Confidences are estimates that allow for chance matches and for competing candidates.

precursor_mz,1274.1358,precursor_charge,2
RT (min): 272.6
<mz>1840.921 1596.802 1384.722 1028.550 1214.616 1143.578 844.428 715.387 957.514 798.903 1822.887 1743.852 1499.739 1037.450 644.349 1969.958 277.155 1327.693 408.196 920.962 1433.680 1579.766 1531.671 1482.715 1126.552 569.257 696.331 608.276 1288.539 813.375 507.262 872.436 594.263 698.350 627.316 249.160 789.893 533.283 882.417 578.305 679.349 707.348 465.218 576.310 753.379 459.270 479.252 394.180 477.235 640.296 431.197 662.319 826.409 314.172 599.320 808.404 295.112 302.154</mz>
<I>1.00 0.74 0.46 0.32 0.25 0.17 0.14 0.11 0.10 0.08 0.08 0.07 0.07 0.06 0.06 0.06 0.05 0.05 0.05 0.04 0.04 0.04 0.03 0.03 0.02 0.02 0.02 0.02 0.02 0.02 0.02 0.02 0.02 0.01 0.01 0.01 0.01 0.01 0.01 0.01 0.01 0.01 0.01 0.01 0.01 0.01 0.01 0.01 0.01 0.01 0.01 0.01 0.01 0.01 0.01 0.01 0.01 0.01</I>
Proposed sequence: LYMVAEPFPDGLADAIEAGQVNAR (confident, 99%)
Modified residues: none; Chemical formula: C113H175N29O36S; Calculated monoisotopic mass: 2546.2475 Da; Precursor error: +3.7 ppm; Bonds covered: 18 of 23; Protein: Elongation factor 2, putative (BN1205_043820, B6KID3); Neutral mass: 2546.257 Da
Explained peaks:
| m/z | ion |
|---|---|
| 249.160 | a2 |
| 277.155 | b2 |
| 295.112 | int YM |
| 302.154 | int MVA |
| 314.172 | int AIE |
| 394.180 | int YMV |
| 408.196 | b3 |
| 431.197 | int MVAE |
| 459.270 | y4 |
| 465.218 | int YMVA |
| 507.262 | b4 |
| 569.257 | int PDGLAD |
| 578.305 | b5 |
| 627.316 | y6-NH3 |
| 644.349 | y6 |
| 679.349 | a6 |
| 707.348 | b6 |
| 715.387 | y7 |
| 789.893 | y16-H2O^2 |
| 798.903 | y16^2 |
| 826.409 | y8-H2O |
| 844.428 | y8 |
| 872.436 | y17^2 |
| 920.962 | y18^2 |
| 957.514 | y9 |
| 1028.550 | y10 |
| 1126.552 | y11-NH3 |
| 1143.578 | y11 |
| 1214.616 | y12 |
| 1327.693 | y13 |
| 1384.722 | y14 |
| 1482.715 | y15-NH3 |
| 1499.739 | y15 |
| 1579.766 | y16-NH3 |
| 1596.802 | y16 |
| 1743.852 | y17 |
| 1840.921 | y18 |
| 1969.958 | y19 |

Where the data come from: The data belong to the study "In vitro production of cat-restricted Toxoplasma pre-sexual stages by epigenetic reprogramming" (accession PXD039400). Organisms in this study: Homo sapiens and Toxoplasma gondii RH. Sample details: strain: RH AP2XII-1 mAID / AP2XI-2 mAID; material: infected human foreskin fibroblast cells; genotype: AP2XII-1 and AP2XI-2 conditional double knockdown (auxin-inducible degron); treatment: indole-3-acetic acid (AP2 depletion); time: 48 h; medium: DMEM with 10% fetal bovine serum. Proteins were proteolysed with trypsin. The experiment used Q Exactive HF as its mass spectrometer.